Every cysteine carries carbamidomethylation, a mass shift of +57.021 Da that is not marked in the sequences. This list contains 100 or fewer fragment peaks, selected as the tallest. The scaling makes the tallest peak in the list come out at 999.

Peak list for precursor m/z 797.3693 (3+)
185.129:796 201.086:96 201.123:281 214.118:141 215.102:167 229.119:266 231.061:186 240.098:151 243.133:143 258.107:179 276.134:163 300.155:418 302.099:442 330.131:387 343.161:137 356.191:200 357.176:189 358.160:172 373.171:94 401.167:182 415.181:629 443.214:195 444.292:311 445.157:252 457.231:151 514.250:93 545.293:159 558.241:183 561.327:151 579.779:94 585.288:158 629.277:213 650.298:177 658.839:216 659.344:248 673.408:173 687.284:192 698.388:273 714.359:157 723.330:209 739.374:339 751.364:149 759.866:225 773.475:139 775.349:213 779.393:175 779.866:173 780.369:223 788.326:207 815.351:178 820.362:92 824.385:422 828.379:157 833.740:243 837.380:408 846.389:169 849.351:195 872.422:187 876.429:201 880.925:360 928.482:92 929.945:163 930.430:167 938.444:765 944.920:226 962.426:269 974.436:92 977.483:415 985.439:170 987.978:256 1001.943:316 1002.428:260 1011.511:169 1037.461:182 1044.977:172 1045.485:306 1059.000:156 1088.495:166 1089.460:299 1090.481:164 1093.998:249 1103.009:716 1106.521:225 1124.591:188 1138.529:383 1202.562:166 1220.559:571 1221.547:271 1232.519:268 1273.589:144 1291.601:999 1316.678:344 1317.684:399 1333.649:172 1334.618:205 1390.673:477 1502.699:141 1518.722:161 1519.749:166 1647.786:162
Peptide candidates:
1. LADDVDLEQVANETHGHVGADLA at M+1 (prob. 90%)
Mods: none
Bonds covered: 17 of 22
Residues whose order the peaks leave open: G16-H17, V18-D21, L22-A23
Peaks accounted for: y13 (1291.60), b2 (185.13), y18^2+ (938.44), y21^2+ (1103.01), b4 (415.18), y12 (1220.56), y14 (1390.67), internal ADD (302.10), y16^2+ (824.39), b3 (300.16), y10 (977.48), internal DDV (330.13), y22^2+ (1138.53), y17^2+ (880.93), y8 (739.37), y20^2+ (1045.49), internal DL-28 (201.12), internal DL (229.12), y19^2+ (987.98), internal DDVD (445.16), b21^2+ (1094.00), y11 (1106.52), y15^2+ (759.87), b6 (629.28), y9 (876.43), internal DVDL (443.21), internal EQV (357.18), y17-17^2+ (872.42), internal DD (231.06), internal ADDV (401.17), internal EQ (258.11), internal DLE (358.16), internal DV (215.10), y11-18 (1088.50), y12-18 (1202.56), y16 (1647.79), y15 (1518.72), y6 (545.29), internal EQ-18 (240.10), internal VDLE (457.23), y15-17^2+ (751.36), y13-18 (1273.59), internal LE (243.13), internal VGAD (343.16), b5 (514.25)

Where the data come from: The sample was prepared from Homo sapiens. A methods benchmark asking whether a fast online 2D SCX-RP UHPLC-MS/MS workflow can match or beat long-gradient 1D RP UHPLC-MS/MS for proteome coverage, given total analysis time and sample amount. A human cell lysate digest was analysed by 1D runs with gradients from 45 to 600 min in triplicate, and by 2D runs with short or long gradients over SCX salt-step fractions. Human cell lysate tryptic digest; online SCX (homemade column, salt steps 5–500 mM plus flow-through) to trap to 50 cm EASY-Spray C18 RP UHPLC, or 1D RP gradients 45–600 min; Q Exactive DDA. Fragmentation | HCD.